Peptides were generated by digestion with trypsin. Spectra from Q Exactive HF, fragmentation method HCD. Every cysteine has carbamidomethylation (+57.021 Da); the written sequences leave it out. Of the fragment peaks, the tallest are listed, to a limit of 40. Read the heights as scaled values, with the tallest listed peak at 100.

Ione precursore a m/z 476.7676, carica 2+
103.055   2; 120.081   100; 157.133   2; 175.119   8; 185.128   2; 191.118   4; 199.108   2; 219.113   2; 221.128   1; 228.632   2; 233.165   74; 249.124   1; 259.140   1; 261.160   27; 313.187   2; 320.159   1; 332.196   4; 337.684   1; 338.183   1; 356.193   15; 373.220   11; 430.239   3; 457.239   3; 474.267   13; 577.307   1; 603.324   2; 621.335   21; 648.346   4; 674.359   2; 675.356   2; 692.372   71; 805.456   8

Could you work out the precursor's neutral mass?
The calculation (m/z − 1.00728) × 2 returns 951.521 Da.

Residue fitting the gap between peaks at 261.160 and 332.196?
The distance between the peaks is 71.036, which fits the residue mass of alanine (A), 71.037.

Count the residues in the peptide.
8 residues in total.

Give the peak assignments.
- y1 +R, 175.12
- y3 +PT, 373.22
- y4 +T, 474.27
- y5 +F, 621.34
- y6 +A, 692.37
- y7 +L, 805.46
- b2 +FL, 261.16
- b3 +A, 332.20
- y2-NH3, 259.14
- y3-NH3, 356.19
- y4-NH3, 457.24
- y4-H2O(2+), 228.63
- y5-H2O, 603.32
- y6-H2O, 674.36
- y6-H2O(2+), 337.68
- a2, 233.17
- int(LA-CO), 157.13
- int(LA), 185.13
- int(AF-CO), 191.12
- int(TP), 199.11
- int(AF), 219.11
- int(FT-CO), 221.13
- int(FT), 249.12
- int(AFT), 320.16
- F immonium, 120.08

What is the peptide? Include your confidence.
  FLAFTPTR (99%)

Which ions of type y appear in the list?
y1, y3, y4, y5, y6 and y7.

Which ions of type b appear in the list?
b2 and b3.